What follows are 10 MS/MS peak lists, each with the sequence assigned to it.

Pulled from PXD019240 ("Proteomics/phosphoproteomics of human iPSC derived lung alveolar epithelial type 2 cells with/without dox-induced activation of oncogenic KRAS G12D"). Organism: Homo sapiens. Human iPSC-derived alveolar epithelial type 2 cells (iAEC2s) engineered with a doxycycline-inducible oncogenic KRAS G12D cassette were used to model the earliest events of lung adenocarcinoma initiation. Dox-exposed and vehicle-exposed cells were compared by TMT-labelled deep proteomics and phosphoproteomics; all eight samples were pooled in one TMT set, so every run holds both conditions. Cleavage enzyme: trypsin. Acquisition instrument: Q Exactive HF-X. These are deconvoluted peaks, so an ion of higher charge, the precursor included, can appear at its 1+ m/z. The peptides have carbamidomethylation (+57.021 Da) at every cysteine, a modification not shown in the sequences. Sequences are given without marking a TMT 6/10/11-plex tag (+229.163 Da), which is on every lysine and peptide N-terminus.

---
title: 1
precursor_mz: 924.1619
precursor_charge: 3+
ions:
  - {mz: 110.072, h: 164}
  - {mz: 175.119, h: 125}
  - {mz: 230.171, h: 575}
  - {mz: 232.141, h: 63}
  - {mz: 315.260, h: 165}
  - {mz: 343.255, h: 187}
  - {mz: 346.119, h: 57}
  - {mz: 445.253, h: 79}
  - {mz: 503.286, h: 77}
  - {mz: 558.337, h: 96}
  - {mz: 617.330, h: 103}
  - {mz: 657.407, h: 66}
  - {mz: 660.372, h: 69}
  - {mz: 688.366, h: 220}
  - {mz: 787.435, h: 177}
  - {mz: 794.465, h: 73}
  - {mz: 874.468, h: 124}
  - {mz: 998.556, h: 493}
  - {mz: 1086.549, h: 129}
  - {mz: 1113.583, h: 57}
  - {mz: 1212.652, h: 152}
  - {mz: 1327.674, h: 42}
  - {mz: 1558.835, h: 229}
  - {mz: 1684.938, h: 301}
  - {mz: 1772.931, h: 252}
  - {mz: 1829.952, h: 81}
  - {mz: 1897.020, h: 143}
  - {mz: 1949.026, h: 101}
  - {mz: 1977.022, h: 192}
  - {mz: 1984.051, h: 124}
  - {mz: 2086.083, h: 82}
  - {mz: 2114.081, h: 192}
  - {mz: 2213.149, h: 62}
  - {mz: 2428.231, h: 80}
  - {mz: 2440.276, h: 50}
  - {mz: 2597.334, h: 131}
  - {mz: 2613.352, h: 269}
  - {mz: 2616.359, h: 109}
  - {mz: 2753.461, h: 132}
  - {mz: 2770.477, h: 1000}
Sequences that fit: {"ICNAVSPDKDVDGFHVINVGR": "secure"}
Modified residues: only the fixed ones
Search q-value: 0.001
Peak assignments: 110.072 (imm. H), 175.119 (y1), 230.171 (intact tag), 232.141 (y2), 315.260 (a1), 343.255 (b1), 346.119 (internal CNA), 445.253 (y4), 503.286 (b2), 558.337 (y5), 617.330 (b3), 657.407 (y6), 660.372 (a4), 688.366 (b4), 787.435 (b5), 794.465 (y7), 874.468 (b6), 998.556 (y9), 1086.549 (b8), 1113.583 (y10), 1212.652 (y11), 1327.674 (y12), 1558.835 (b10), 1684.938 (y13), 1772.931 (b12), 1829.952 (b13), 1897.020 (y15), 1949.026 (a14), 1977.022 (b14), 1984.051 (y16), 2086.083 (a15), 2114.081 (b15), 2213.149 (b16), 2428.231 (y20), 2440.276 (b18), 2770.477 (parent)

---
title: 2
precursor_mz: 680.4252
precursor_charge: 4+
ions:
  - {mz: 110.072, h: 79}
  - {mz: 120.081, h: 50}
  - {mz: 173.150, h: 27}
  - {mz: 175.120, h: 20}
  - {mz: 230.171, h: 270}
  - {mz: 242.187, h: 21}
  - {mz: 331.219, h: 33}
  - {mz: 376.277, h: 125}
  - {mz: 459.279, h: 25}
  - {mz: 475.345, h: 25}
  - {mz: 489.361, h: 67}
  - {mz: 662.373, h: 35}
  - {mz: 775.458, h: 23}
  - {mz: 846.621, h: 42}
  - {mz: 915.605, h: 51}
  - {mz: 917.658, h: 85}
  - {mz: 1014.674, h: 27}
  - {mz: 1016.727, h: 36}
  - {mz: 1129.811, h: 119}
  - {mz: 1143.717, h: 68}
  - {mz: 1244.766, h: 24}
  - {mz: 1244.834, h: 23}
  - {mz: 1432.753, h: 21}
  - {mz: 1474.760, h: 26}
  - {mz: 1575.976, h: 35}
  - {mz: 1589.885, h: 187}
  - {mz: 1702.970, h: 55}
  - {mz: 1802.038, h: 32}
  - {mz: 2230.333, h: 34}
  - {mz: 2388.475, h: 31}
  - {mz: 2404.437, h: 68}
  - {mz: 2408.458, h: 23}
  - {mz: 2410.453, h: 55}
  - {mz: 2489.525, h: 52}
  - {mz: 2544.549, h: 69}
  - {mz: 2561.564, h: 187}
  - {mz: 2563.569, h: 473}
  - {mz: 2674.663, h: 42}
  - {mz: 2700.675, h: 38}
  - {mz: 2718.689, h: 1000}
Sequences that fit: {"TAGVKVETTEDLVAKLK": "secure"}
Modified residues: only the fixed ones
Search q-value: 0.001
Peak assignments: 230.171 (intact tag), 331.219 (b1), 376.277 (y1), 459.279 (b3), 489.361 (y2), 846.621 (y3), 915.605 (b5), 917.658 (y4), 1014.674 (b6), 1016.727 (y5), 1129.811 (y6), 1143.717 (b7), 1244.766 (b8), 1244.834 (y7), 1575.976 (y10), 1589.885 (b11), 1702.970 (b12), 1802.038 (b13), 2230.333 (b15), 2388.475 (y16), 2718.689 (parent)

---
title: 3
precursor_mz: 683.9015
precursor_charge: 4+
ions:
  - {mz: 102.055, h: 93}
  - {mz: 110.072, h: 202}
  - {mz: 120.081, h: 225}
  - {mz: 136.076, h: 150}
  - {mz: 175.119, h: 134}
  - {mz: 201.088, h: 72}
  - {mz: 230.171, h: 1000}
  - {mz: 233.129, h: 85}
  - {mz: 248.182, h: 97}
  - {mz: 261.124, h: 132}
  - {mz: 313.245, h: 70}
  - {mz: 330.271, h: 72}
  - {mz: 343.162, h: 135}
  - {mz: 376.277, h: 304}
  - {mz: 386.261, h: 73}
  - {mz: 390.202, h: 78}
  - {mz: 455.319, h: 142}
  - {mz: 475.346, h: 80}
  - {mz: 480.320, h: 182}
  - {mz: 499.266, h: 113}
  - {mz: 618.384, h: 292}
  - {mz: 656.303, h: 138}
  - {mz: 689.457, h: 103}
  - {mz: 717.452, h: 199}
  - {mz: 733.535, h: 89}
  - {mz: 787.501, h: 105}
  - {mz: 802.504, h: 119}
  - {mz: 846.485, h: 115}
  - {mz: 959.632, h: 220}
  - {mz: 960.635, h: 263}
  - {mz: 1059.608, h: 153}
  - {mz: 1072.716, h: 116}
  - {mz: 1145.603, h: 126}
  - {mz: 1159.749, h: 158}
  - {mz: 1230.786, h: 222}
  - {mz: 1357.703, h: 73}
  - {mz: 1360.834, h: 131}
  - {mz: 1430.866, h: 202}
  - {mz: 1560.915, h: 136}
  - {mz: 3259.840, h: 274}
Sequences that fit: {"VQLFEDPTVDKEVEIRK": "probable"}
Modified residues: only the fixed ones
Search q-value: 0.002
Peak assignments: 102.055 (imm. E), 120.081 (imm. F), 230.171 (intact tag), 376.277 (y1), 689.457 (a4), 717.452 (b4), 787.501 (y9^2), 846.485 (b5)

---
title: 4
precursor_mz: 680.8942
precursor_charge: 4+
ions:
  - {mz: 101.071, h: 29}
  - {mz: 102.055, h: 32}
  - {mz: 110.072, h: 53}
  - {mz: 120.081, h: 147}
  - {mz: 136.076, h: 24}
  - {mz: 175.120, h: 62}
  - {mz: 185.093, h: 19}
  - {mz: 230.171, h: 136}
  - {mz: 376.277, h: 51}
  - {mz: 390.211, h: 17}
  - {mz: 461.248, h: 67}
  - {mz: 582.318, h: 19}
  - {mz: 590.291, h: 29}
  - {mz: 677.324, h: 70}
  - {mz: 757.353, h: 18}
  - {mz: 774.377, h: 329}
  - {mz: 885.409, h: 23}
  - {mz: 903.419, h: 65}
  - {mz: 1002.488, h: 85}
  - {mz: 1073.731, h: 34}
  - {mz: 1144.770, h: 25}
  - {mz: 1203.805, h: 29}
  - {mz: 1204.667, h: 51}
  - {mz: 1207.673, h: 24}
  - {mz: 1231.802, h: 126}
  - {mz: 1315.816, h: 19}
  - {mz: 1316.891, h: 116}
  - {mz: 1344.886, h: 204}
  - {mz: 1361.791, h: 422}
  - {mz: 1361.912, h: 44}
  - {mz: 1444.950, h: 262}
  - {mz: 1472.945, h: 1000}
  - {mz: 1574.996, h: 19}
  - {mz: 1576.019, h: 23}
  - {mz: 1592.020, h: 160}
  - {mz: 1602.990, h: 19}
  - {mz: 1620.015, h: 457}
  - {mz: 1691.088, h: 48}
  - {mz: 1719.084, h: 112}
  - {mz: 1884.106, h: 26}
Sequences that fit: {"KKEASLQFVVEPSEATNR": "secure"}
Modified residues: only the fixed ones
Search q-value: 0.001
Peak assignments: 101.071 (imm. Q), 102.055 (imm. E), 120.081 (imm. F), 175.120 (y1), 185.093 (internal PS), 230.171 (intact tag), 390.211 (y3), 461.248 (y4), 590.291 (y5), 677.324 (y6), 757.353 (y7-17), 774.377 (y7), 885.409 (y8-18), 903.419 (y8), 1002.488 (y9), 1073.731 (b3), 1144.770 (b4), 1203.805 (a5), 1231.802 (b5), 1316.891 (a6), 1344.886 (b6), 1444.950 (a7), 1472.945 (b7), 1592.020 (a8), 1602.990 (b8-17), 1620.015 (b8), 1691.088 (a9), 1719.084 (b9)

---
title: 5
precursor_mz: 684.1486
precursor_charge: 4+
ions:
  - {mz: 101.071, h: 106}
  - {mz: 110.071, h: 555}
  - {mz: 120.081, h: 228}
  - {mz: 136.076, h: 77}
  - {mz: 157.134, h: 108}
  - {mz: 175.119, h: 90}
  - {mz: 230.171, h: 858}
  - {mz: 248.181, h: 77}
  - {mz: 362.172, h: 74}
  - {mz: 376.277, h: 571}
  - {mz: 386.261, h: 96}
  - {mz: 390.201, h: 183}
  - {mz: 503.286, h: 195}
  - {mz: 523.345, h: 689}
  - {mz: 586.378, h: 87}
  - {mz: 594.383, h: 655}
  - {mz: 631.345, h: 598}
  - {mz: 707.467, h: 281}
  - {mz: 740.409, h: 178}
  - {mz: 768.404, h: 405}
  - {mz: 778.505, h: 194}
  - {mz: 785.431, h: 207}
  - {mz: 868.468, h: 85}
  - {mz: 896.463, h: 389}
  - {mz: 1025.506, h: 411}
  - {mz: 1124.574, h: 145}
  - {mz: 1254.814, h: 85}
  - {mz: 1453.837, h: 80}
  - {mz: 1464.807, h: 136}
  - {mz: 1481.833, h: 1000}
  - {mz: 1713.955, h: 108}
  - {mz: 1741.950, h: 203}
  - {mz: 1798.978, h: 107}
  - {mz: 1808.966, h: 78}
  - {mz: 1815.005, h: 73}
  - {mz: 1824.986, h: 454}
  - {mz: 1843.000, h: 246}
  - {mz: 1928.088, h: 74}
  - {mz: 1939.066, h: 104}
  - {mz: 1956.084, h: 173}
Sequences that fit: {"CLQHQEVKPYTLALAFK": "secure"}
Modified residues: only the fixed ones
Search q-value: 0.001
Peak assignments: 101.071 (imm. Q), 110.071 (imm. H), 120.081 (imm. F), 136.076 (imm. Y), 230.171 (intact tag), 362.172 (internal PYT), 376.277 (y1), 390.201 (b1), 503.286 (b2), 523.345 (y2), 586.378 (internal EVK), 594.383 (y3), 631.345 (b3), 707.467 (y4), 740.409 (a4), 768.404 (b4), 778.505 (y5), 868.468 (a5), 896.463 (b5), 1025.506 (b6), 1124.574 (b7), 1453.837 (a8), 1464.807 (b8-17), 1481.833 (b8), 1713.955 (a10), 1741.950 (b10), 1815.005 (a11), 1824.986 (b11-18), 1843.000 (b11), 1928.088 (a12), 1939.066 (b12-17), 1956.084 (b12)

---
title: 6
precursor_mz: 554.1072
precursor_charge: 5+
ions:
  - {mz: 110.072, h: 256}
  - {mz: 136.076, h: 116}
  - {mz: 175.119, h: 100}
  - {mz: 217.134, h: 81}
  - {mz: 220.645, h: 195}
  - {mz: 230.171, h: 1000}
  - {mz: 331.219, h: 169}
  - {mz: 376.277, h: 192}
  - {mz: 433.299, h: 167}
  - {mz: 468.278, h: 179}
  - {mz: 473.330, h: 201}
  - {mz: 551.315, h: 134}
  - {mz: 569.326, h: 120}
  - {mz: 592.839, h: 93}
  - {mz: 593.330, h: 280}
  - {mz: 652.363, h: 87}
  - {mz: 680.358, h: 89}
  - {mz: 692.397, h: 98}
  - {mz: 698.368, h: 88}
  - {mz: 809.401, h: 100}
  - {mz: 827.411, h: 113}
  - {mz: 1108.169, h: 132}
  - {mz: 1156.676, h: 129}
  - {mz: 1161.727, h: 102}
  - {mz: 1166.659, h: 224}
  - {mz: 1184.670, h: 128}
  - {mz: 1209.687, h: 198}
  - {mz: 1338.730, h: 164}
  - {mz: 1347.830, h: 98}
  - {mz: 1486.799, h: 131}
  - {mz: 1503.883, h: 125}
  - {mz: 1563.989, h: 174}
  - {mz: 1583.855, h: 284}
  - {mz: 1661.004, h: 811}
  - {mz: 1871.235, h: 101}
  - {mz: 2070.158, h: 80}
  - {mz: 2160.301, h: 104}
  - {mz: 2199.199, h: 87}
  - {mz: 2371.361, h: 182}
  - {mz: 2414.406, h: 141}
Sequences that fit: {"THTEEKPFECKVCGK": "secure"}
Modified residues: only the fixed ones
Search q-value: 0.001
Peak assignments: 110.072 (imm. H), 230.171 (intact tag), 331.219 (b1), 376.277 (y1), 433.299 (y2), 468.278 (b2), 551.315 (b3-18), 569.326 (b3), 592.839 (b6^2), 593.330 (y3), 680.358 (b4-18), 692.397 (y4), 698.368 (b4), 809.401 (b5-18), 827.411 (b5), 1156.676 (a6), 1166.659 (b6-18), 1184.670 (b6), 1209.687 (y6), 1338.730 (y7)

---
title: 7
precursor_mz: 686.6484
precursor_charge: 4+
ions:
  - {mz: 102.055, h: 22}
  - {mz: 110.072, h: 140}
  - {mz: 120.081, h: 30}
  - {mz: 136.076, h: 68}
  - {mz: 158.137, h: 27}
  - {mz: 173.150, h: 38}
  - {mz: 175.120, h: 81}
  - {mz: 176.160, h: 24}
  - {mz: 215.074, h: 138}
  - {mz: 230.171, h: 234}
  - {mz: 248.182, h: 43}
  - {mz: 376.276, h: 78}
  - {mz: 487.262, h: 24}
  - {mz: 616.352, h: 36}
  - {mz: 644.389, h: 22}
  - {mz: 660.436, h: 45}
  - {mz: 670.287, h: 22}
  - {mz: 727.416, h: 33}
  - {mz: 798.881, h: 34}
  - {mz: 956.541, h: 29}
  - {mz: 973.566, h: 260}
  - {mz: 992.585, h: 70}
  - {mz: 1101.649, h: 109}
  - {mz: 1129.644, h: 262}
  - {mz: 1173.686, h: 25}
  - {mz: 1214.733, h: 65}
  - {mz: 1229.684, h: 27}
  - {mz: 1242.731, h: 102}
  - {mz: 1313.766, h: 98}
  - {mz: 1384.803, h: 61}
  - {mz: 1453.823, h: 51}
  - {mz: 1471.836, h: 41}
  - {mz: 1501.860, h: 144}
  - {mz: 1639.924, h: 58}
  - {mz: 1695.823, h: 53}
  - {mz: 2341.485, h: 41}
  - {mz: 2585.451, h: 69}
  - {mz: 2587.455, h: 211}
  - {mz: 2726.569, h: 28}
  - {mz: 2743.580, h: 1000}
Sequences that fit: {"EFKEHIAASVSIPSEKQR": "secure"}
Modified residues: only the fixed ones
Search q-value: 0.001
Peak assignments: 102.055 (imm. E), 110.072 (imm. H), 120.081 (imm. F), 175.120 (y1), 230.171 (intact tag), 660.436 (y3), 727.416 (b9-18^2), 956.541 (y6-17), 973.566 (y6), 992.585 (b4), 1101.649 (a5), 1129.644 (b5), 1173.686 (y8), 1214.733 (a6), 1242.731 (b6), 1313.766 (b7), 1384.803 (b8), 1453.823 (b9-18), 1471.836 (b9), 1501.860 (y12), 1639.924 (b11-18), 2743.580 (parent)

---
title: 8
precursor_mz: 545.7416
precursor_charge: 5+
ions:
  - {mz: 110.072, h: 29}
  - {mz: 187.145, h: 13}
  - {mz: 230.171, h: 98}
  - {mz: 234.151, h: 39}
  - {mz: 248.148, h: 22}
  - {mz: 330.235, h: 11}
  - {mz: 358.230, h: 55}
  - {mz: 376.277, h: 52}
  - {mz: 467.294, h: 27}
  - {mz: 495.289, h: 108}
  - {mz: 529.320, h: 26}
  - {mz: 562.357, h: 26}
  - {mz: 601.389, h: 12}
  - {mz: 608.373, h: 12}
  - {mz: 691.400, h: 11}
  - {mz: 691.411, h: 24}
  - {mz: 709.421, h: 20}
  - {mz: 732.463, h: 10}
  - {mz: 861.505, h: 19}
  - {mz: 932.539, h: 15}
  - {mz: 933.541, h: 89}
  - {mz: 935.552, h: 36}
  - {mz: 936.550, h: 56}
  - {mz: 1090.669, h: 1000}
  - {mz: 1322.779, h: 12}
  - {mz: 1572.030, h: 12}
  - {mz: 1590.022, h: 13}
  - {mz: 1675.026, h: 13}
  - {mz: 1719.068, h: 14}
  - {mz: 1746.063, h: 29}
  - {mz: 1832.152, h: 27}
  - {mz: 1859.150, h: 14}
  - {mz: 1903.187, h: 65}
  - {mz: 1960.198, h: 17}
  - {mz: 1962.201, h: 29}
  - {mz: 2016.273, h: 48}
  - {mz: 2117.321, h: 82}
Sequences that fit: {"QHITLALEKQKLEEK": "secure"}
Modified residues: only the fixed ones
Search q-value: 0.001
Peak assignments: 110.072 (imm. H), 230.171 (intact tag), 248.148 (b2^2), 330.235 (a1), 358.230 (b1), 376.277 (y1), 467.294 (a2), 495.289 (b2), 608.373 (b3), 691.411 (b4-18), 709.421 (b4), 1590.022 (y7), 1719.068 (y8), 1832.152 (y9), 1903.187 (y10), 2016.273 (y11), 2117.321 (y12)

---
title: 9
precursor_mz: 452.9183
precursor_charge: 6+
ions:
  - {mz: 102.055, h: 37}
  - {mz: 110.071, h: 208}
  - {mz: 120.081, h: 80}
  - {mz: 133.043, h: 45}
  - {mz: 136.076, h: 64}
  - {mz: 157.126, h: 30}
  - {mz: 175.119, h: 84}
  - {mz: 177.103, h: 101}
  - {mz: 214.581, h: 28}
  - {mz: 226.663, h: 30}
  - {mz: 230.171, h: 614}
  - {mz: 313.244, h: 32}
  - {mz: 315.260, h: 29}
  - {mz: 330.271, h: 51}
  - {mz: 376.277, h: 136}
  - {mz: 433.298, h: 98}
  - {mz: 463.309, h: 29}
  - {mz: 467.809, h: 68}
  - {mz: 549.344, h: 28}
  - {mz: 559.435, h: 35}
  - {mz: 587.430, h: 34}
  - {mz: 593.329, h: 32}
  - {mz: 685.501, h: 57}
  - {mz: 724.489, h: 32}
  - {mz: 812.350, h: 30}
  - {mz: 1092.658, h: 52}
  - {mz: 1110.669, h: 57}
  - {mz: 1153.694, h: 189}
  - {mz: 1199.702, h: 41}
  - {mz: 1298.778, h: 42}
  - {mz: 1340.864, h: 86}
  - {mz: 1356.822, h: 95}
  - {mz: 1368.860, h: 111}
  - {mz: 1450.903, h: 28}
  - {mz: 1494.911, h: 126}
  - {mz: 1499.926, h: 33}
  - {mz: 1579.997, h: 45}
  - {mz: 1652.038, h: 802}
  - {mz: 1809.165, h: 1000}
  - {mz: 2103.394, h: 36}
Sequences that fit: {"IHTGDKPHKCEECGK": "probable"}
Modified residues: only the fixed ones
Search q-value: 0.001
Peak assignments: 102.055 (imm. E), 110.071 (imm. H), 133.043 (imm. C(cam)), 230.171 (intact tag), 315.260 (a1), 376.277 (y1), 433.298 (y2), 593.329 (y3), 1092.658 (b6-18), 1110.669 (b6)

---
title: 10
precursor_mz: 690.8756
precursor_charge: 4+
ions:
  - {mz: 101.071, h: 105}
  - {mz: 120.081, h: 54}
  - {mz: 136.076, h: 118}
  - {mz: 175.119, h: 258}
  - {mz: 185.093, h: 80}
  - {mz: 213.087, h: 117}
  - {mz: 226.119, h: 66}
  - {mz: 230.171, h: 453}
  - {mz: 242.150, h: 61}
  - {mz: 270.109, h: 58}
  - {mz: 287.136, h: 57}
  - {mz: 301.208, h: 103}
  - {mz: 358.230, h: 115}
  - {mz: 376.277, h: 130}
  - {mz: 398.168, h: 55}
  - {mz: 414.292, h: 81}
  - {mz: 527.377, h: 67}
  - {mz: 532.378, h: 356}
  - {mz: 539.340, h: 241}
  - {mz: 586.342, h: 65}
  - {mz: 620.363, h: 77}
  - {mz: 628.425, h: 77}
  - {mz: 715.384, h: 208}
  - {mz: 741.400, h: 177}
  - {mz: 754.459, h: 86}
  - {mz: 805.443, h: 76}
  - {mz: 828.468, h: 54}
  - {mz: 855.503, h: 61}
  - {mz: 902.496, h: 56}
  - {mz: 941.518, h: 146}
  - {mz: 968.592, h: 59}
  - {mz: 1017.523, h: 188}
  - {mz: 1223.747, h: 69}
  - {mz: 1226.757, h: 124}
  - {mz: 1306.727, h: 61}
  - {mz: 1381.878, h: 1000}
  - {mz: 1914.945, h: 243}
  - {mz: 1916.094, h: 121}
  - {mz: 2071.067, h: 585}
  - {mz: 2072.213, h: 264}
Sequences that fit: {"QVEELQLQVQAQQQAWQALHR": "probable"}
Modified residues: only the fixed ones
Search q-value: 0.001
Peak assignments: 101.071 (imm. Q), 175.119 (y1), 230.171 (intact tag), 358.230 (b1), 586.342 (b3), 715.384 (b4), 828.468 (b5)